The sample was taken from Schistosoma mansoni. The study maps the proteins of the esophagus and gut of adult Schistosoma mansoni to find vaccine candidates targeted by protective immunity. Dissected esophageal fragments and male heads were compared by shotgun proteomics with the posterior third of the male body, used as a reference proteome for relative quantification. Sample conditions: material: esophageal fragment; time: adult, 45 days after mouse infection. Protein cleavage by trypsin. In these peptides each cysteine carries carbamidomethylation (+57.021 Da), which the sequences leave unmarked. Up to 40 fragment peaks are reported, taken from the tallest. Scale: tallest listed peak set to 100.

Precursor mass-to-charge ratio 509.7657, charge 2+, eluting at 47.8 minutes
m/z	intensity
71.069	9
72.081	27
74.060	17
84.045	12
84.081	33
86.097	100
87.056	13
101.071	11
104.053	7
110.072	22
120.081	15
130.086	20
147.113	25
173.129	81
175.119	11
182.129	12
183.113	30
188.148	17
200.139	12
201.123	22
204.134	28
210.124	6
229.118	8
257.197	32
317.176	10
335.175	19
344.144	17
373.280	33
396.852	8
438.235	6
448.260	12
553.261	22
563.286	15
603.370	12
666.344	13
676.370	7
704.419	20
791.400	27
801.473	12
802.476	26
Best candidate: QVDLDLMGK [0.99]
Modified residues: none
Monoisotopic mass: 1017.5165 Da
Mass error: +0.4 ppm
Intensity explained: 54%
Neutral mass: 1017.517 Da
Order taken from the database: Q1-V2
Fragment ions: y1 = 147.113 | y2 = 204.134 | y3 = 335.175 | y4 = 448.260 | y5 = 563.286 | y6 = 676.370 | y7 = 791.400 | y1-NH3 = 130.086 | b2-H2O = 210.124 | b4-H2O = 438.235 | b5-H2O = 553.261 | b6-H2O = 666.344 | a1 = 101.071 | a2 = 200.139 | int DL-CO = 201.123 | int DL = 229.118 | int DLD = 344.144 | immonium V = 72.081 | immonium Q-NH3 = 84.045 | immonium K-NH3 = 84.081 | immonium L/I = 86.097 | immonium M = 104.053